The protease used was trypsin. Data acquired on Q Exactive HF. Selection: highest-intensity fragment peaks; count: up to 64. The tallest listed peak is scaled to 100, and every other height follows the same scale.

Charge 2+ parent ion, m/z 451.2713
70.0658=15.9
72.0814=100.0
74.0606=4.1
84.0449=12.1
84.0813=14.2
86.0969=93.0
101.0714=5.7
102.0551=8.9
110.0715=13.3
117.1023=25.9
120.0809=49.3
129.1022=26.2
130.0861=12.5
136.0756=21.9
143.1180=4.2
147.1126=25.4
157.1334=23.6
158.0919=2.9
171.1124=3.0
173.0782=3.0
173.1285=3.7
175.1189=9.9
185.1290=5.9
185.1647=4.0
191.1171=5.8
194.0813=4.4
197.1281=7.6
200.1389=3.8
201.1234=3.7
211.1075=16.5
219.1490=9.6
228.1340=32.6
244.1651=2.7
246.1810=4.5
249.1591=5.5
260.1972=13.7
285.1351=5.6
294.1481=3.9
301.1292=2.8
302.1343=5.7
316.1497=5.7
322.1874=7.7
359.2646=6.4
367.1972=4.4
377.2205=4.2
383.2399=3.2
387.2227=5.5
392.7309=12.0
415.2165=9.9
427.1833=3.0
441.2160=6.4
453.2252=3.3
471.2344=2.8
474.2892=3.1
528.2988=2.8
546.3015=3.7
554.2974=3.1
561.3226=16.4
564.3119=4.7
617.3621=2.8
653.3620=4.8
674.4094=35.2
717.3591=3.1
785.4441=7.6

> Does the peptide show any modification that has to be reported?
None.

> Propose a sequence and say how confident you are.
VQLSDVLK - 0.99

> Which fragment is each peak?
72.0814 Imm-V | 86.0969 Imm-L/I | 674.4094 y6+ | 228.1340 b2+ | 129.1022 y1-H2O+ | 147.1126 y1+ | 211.1075 b2-NH3+ | 561.3226 y5+ | 84.0813 Imm-K-NH3 | 260.1972 y2+ | 130.0861 y1-NH3+ | 84.0449 Imm-Q-NH3 | 392.7309 y7-H2O++ | 415.2165 int. LSDV | 785.4441 y7-NH3+ | 359.2646 y3+ | 302.1343 int. SDV | 316.1497 int. LSD | 101.0714 Imm-Q | 200.1389 a2+ | 173.1285 int. LS-CO | 201.1234 int. LS | 474.2892 y4+

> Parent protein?
Uncharacterized protein (A0A7M7H9V9), residues 568 to 575.

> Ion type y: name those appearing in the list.
y1, y2, y3, y4, y5 and y6.

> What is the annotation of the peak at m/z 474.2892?
The signal at m/z 474.2892 is annotated y4+: the last 4 residues (DVLK), charge 1+.

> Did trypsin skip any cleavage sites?
Missed sites: 0.